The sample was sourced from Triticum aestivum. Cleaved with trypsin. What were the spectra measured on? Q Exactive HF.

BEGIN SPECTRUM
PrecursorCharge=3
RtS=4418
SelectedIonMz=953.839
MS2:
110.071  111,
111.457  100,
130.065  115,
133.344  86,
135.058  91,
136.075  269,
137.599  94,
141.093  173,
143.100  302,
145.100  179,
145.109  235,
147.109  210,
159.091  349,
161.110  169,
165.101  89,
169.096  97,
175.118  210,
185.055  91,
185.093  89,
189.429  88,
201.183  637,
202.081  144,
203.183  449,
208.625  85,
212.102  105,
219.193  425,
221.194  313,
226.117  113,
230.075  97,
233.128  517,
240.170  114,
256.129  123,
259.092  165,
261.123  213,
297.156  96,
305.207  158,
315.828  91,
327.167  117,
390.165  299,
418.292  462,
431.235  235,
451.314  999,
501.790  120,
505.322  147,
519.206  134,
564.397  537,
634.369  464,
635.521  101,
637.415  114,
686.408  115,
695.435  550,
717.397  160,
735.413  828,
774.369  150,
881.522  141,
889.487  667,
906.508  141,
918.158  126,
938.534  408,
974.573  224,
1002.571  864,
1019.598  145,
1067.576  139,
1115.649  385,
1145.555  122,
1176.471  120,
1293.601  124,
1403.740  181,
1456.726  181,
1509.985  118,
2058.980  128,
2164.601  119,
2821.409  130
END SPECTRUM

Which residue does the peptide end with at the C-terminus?
K = lysine.

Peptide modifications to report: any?
Yes, report an iTRAQ 8-plex tag on the N-terminus and an iTRAQ 8-plex tag on K20.

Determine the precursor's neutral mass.
Using (m/z − 1.00728) × 3, the mass is 2858.495 Da.

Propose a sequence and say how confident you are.
[iTRAQ8plex]-LSETPGLINSSPYEEGWMIK[iTRAQ8plex] (firm, 99%)

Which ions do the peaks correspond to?
136.075 [imm. Y] | 159.091 [imm. W] | 202.081 [int NS] | 233.128 [int PY-CO] | 256.129 [int TPG] | 259.092 [int EE] | 261.123 [int PY] | 390.165 [int PYE] | 418.292 [b(1)] | 451.314 [y(1)] | 505.322 [b(2)] | 519.206 [int PYEE] | 564.397 [y(2)] | 634.369 [b(3)] | 695.435 [y(3)] | 717.397 [b(4)-H2O] | 735.413 [b(4)] | 881.522 [y(4)] | 889.487 [b(6)] | 938.534 [y(5)] | 974.573 [a(7)] | 1002.571 [b(7)] | 1067.576 [y(6)] | 1115.649 [b(8)] | 1403.740 [b(11)] | 1456.726 [y(9)]

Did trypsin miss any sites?
Zero.